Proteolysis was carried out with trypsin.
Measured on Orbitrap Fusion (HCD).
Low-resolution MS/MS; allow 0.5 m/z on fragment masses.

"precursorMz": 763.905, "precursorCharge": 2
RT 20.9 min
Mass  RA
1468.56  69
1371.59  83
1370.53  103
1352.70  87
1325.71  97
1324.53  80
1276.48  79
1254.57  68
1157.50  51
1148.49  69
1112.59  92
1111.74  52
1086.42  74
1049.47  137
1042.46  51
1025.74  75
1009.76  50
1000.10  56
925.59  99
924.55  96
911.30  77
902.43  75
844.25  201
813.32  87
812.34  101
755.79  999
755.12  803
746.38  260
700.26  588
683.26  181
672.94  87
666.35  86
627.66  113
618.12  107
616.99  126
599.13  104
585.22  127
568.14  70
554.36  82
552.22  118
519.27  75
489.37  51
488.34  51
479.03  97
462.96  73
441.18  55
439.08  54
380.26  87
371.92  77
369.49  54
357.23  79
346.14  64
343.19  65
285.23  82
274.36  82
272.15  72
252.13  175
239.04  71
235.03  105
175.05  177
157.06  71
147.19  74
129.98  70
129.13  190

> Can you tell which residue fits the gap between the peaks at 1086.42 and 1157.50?
The gap equals 71.08 and corresponds to alanine (A), which has a residue mass of 71.04.

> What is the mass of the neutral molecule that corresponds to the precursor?
1525.795 Da. Working: subtract the proton mass 1.00728 from the m/z, then multiply by 2.

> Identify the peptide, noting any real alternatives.
RVNAIEEVNNNVR
ID confidence: 0.99

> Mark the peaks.
a1 = 129.13, y1-H2O = 157.06, y1 = 175.05, b2-NH3 = 239.04, b4 = 441.18, b5 = 554.36, y5-NH3 = 599.13, b6-NH3 = 666.35, b6 = 683.26, precursor-H2O++ = 755.12, precursor-NH3++ = 755.79, b7 = 812.34, y7 = 844.25, b8 = 911.30, y9 = 1086.42, y10 = 1157.50, y11-NH3 = 1254.57, b12 = 1352.70, y12 = 1370.53, y12 iso1 = 1371.59

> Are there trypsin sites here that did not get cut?
Yes, 1; the enzyme did not cut after R1.

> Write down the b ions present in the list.
b4, b5, b6, b7, b8 and b12.

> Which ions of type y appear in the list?
y1, y7, y9, y10 and y12.